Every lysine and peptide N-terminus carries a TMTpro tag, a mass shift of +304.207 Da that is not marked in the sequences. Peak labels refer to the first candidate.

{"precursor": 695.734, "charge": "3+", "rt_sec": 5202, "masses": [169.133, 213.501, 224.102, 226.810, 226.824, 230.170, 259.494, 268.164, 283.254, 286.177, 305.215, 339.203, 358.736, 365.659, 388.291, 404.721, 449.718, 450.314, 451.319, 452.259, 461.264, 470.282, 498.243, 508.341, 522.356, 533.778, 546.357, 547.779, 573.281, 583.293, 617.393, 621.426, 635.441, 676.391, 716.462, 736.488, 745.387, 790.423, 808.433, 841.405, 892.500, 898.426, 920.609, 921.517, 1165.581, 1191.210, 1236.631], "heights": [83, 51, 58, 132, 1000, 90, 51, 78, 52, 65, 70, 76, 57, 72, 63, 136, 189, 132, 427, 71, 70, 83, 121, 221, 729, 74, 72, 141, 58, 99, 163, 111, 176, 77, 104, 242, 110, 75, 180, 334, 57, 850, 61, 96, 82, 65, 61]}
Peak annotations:
m/z 451.319: y1 +K
m/z 522.356: y2 +A
m/z 635.441: y3 +I
m/z 736.488: y4 +T
m/z 920.609: y6 +AI
m/z 841.405: b4
m/z 898.426: b5 +G
m/z 1165.581: b8 +PVA
m/z 1236.631: b9 +A
m/z 268.164: int(PVA)
m/z 286.177: int(AIT)
m/z 339.203: int(PVAA)
m/z 305.215: tag ion
Best candidate: EEMFGPVAAITIAK, 0.99
Mods: only the fixed ones; Explained intensity: 44%; Measured neutral mass: 2084.180 Da; Order taken from the database: E1-F4, P6-A8

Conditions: The protein sample was treated with trypsin for digestion. The measurements were made on Orbitrap Fusion Lumos.